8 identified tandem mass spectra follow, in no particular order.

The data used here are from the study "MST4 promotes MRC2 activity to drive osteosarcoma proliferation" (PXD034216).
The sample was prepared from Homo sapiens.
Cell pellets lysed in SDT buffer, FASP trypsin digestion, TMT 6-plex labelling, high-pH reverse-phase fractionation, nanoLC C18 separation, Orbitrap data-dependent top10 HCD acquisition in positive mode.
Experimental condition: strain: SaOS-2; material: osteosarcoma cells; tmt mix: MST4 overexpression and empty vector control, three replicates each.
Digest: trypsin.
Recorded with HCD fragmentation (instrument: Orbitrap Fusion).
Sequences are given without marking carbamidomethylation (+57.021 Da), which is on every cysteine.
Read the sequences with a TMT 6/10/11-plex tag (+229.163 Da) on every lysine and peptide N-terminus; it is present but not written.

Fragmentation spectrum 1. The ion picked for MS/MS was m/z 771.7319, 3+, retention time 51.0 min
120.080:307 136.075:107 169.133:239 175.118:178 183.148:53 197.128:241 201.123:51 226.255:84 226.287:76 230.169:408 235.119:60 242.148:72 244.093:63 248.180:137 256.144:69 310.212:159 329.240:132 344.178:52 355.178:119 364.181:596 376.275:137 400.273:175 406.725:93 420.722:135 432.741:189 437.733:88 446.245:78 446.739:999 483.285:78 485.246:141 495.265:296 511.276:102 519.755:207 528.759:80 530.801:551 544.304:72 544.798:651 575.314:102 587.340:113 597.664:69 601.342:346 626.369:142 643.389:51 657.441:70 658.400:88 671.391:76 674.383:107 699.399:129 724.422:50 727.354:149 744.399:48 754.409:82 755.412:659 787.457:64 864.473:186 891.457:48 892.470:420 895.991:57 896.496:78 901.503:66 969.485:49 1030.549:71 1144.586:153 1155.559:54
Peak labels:
175.118,y1
575.314,y5
674.383,y6
787.457,y7
901.503,y8
1030.549,y9
1144.586,y10
511.276,b3
256.144,b3++
727.354,b5
364.181,b5++
420.722,b6++
969.485,b7
485.246,b7++
528.759,b8++
355.178,b5-H2O++
519.755,b8-H2O++
483.285,a3
230.169,whole tag
Top hit: GSHTDLESINENLVESALR
Estimated confidence: 99%

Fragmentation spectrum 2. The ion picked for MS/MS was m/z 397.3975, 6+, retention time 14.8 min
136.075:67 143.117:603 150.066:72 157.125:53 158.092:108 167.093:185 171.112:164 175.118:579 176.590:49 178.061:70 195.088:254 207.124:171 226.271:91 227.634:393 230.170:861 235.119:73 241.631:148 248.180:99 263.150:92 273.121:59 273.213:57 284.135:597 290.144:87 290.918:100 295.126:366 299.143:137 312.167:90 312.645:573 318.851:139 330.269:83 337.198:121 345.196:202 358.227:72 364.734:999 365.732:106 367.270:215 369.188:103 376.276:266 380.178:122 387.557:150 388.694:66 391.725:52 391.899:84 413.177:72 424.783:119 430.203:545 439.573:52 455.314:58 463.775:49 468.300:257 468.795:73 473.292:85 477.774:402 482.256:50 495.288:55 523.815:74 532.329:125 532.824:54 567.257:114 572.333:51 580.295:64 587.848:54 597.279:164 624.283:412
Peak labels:
376.276,y1
367.270,y2++
424.783,y3++
468.300,y4++
532.329,y5++
345.196,b1
482.256,b2
241.631,b2++
597.279,b3
299.143,b3++
477.774,b4++
318.851,b4+++
439.573,b7+++
523.815,y5-NH3++
587.848,y6-NH3++
290.144,b3-H2O++
230.170,whole tag
Top hit: DHDKPHQQSDKK
Estimated confidence: 99%

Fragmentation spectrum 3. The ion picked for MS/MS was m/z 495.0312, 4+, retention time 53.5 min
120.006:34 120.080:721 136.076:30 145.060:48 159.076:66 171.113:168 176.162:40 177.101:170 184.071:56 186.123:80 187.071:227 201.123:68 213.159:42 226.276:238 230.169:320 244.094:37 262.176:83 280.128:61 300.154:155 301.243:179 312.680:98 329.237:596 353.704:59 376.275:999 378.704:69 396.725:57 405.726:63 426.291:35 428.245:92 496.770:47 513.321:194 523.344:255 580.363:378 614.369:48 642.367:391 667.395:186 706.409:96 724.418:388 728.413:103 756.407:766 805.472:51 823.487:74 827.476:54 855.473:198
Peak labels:
376.275,y1
523.344,y2
262.176,y2++
580.363,y3
667.395,y4
724.418,y5
823.487,y6
329.237,b1
426.291,b2
513.321,b3
642.367,b4
756.407,b5
855.473,b6
706.409,y5-H2O
353.704,y5-H2O++
805.472,y6-H2O
496.770,y8-NH3++
301.243,a1
614.369,a4
728.413,a5
827.476,a6
145.060,internal-GS
159.076,internal-GE-CO
171.113,internal-LG
187.071,internal-GE
213.159,internal-VL
244.094,internal-EN
300.154,internal-LGE
120.080,imm F
230.169,whole tag
Top hit: VPSENVLGEVGSGFK
Estimated confidence: 99%

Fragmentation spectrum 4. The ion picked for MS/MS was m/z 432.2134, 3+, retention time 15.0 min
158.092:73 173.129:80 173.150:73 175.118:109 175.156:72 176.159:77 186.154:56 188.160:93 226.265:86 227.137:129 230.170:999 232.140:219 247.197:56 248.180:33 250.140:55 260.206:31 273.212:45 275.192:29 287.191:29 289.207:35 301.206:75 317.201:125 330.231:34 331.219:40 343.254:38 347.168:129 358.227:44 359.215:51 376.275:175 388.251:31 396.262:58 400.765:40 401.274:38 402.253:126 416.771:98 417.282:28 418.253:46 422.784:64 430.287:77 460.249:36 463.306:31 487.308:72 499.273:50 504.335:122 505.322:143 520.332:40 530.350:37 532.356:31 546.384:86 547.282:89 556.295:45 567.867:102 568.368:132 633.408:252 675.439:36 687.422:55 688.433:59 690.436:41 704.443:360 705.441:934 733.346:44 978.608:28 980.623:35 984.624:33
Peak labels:
175.118,y1
232.140,y2
347.168,y3
460.249,y4
547.282,y5
733.346,y7
301.206,b1
158.092,y1-NH3
273.212,a1
230.170,whole tag
Top hit: AM(ox)NGESLDGR
Estimated confidence: 90%

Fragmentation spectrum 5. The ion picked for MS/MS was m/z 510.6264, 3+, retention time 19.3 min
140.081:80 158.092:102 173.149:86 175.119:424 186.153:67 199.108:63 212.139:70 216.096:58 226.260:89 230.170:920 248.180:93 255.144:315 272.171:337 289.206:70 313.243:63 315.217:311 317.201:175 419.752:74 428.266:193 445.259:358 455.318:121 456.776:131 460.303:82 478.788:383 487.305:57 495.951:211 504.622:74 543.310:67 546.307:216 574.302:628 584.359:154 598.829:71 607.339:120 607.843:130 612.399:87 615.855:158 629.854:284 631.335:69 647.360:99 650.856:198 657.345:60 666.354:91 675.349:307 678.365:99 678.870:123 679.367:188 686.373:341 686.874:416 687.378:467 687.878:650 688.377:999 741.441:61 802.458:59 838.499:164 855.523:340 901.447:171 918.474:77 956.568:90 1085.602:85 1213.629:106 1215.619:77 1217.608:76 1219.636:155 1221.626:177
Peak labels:
175.119,y1
272.171,y2
315.217,y3++
855.523,y5
428.266,y5++
956.568,y6
478.788,y6++
1085.602,y7
543.310,y7++
607.339,y8++
317.201,b1
445.259,b2
574.302,b3
675.349,b4
901.447,b6
629.854,b7++
158.092,y1-NH3
255.144,y2-NH3
612.399,y3-NH3
741.441,y4-NH3
838.499,y5-NH3
419.752,y5-NH3++
598.829,y8-NH3++
289.206,a1
546.307,a3
504.622,precursor-H2O+++
199.108,internal-TP
455.318,internal-KP
487.305,internal-EK
584.359,internal-PEK
230.170,whole tag
607.843,y8++ isotope
Top hit: SQETPEKPR
Estimated confidence: 99%

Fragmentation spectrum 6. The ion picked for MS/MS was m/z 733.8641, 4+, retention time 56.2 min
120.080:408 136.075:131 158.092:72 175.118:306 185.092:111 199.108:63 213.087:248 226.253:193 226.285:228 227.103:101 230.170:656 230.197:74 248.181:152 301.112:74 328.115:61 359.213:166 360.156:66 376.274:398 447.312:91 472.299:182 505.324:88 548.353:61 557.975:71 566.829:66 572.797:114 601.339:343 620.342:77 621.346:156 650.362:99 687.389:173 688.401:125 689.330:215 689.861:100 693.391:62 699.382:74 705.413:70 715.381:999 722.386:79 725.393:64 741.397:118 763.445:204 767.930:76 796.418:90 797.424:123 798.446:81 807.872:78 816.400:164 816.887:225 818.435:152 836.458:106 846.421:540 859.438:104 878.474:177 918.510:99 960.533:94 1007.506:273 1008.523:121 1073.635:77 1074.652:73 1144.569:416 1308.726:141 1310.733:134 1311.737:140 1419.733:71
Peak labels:
175.118,y1
650.362,y5
763.445,y6
878.474,y7
1007.506,y8
1144.569,y9
572.797,y9++
816.400,y13++
359.213,b1
472.299,b2
601.339,b3
715.381,b4
846.421,b5
158.092,y1-NH3
807.872,y13-NH3++
687.389,a4
185.092,internal-DP-CO
213.087,internal-DP
328.115,internal-DPD
360.156,internal-PDF
120.080,imm F
230.170,whole tag
Top hit: EIENMILNDPDFQHEDLNFLTR
Estimated confidence: 99%

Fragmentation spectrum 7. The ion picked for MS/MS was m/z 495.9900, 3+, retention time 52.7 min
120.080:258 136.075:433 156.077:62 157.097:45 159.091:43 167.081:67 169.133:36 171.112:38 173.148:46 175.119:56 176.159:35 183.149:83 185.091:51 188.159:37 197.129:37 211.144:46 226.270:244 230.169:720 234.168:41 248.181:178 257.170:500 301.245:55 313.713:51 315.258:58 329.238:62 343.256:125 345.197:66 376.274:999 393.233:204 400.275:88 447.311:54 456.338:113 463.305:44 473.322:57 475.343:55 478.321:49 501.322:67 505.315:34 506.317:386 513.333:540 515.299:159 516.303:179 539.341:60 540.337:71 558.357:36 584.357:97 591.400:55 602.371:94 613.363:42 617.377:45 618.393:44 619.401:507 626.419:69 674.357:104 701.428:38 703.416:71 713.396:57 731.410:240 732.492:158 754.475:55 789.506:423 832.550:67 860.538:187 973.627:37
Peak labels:
376.274,y1
513.333,y2
257.170,y2++
626.419,y3
313.713,y3++
754.475,y5
393.233,b1
506.317,b2
619.401,b3
732.492,b4
789.506,b5
860.538,b6
973.627,b7
478.321,a2
591.400,a3
832.550,a6
171.112,internal-LG
136.075,imm Y
230.169,whole tag
Top hit: YLLLGAIHK
Estimated confidence: 99%

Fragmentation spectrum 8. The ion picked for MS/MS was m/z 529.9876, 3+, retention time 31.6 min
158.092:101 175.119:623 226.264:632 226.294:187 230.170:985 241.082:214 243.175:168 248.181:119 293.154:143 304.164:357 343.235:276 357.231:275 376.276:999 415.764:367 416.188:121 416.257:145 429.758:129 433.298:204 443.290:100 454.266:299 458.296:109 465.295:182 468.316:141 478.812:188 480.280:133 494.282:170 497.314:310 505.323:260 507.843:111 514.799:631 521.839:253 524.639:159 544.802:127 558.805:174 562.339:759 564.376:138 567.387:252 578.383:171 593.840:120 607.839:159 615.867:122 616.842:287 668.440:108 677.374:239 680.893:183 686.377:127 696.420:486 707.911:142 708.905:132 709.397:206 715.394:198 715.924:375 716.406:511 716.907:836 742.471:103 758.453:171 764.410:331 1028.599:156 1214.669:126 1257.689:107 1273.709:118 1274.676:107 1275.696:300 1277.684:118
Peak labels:
175.119,y1
304.164,y2
758.453,y6
615.867,y8++
415.764,b3++
465.295,b4++
521.839,b5++
578.383,b6++
158.092,y1-NH3
416.188,y3-NH3
230.170,whole tag
Top hit: QKDVLLEER
Estimated confidence: 90%